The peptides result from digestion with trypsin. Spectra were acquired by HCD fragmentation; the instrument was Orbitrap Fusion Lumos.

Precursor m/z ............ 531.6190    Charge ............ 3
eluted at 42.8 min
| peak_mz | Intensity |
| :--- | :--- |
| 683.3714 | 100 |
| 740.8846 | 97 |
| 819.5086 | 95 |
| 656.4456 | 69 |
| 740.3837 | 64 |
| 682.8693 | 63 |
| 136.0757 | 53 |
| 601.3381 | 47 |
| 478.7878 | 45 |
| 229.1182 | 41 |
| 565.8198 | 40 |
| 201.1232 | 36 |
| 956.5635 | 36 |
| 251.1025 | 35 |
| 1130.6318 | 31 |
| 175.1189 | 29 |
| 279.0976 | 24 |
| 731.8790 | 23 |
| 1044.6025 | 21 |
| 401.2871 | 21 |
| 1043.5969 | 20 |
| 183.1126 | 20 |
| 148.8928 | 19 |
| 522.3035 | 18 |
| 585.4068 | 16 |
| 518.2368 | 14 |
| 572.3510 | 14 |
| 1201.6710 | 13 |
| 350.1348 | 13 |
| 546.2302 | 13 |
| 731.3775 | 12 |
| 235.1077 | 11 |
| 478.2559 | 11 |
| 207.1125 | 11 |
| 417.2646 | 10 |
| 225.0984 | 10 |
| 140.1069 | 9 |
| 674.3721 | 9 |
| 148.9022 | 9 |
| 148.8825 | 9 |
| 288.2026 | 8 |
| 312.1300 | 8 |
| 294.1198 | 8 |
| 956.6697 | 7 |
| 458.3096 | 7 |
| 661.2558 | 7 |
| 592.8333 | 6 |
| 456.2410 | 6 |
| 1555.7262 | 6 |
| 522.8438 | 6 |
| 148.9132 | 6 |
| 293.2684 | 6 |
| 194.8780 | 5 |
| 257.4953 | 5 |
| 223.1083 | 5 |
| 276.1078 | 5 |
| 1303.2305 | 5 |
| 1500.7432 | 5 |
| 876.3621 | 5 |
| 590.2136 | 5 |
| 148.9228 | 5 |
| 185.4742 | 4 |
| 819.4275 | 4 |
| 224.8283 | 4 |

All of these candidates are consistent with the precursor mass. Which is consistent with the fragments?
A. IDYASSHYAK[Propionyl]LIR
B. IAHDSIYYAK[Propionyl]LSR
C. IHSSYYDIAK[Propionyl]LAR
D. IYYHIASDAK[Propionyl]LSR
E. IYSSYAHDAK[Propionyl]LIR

Answer: A (IDYASSHYAK[Propionyl]LIR).

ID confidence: fairly confident, 90%
Assigned peaks: 683.37 [y11^2+i], 740.88 [y12^2+i], 819.51 [y6], 656.45 [y5], 740.38 [y12^2], 682.87 [y11^2], 136.08 [immonium Y], 601.34 [y10^2], 478.79 [y7^2], 229.12 [b2], 565.82 [y9^2], 201.12 [a2], 956.56 [y7], 251.10 [int(DY-CO)], 1130.63 [y9], 175.12 [y1], 279.10 [int(DY)], 1044.60 [y8+i], 401.29 [y3], 1043.60 [y8], 522.30 [y8^2], 585.41 [y4], 1201.67 [y10], 350.13 [int(DYA)], 731.38 [y12-H2O^2], 235.11 [int(YA)], 207.11 [int(YA-CO)], 225.10 [int(SH)], 288.20 [y2], 312.13 [int(SSH)], 294.12 [int(SSH-H2O)]